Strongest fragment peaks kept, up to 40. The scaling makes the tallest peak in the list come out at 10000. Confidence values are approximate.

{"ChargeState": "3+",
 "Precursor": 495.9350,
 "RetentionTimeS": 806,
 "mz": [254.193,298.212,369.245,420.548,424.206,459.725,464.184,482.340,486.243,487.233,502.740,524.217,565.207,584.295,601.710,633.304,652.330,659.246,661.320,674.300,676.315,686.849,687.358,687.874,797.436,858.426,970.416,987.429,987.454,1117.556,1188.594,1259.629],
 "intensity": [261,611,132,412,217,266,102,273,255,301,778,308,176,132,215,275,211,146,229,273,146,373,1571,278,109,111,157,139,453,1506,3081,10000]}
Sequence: LLAAISSRPGQC[Carbamidomethyl]GR (prob. 0.90)
PTMs: carbamidomethylation on C12
Elemental formula: C61H108N22O19S
Monoisotopic mass: 1484.7882 Da
Precursor mass error: -3.4 ppm
Cleavages seen: 6 of 13
Precursor neutral mass: 1484.783 Da
Order not shown by the fragments: S6-R8, P9-R14
Matched peaks: 298.212 -> b3, 369.245 -> b4, 420.548 -> y12(3+), 482.340 -> b5, 502.740 -> y9(2+), 674.300 -> y6, 686.849 -> y13(2+), 987.454 -> y9-NH3, 1117.556 -> y10, 1188.594 -> y11, 1259.629 -> y12

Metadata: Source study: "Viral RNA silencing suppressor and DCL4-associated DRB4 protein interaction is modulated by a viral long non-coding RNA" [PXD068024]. The sample analysed here came from Nicotiana benthamiana. The sample: material: leaf; treatment: TurboID-EYFP-p14 (bait); extract: streptavidin enrichment of biotinylated proteins; dose: 200 µM biotin; time: 40 h post-infiltration plus 6 h biotin; method: timsTOF Pro 2, DDA. The protein sample was treated with trypsin for digestion.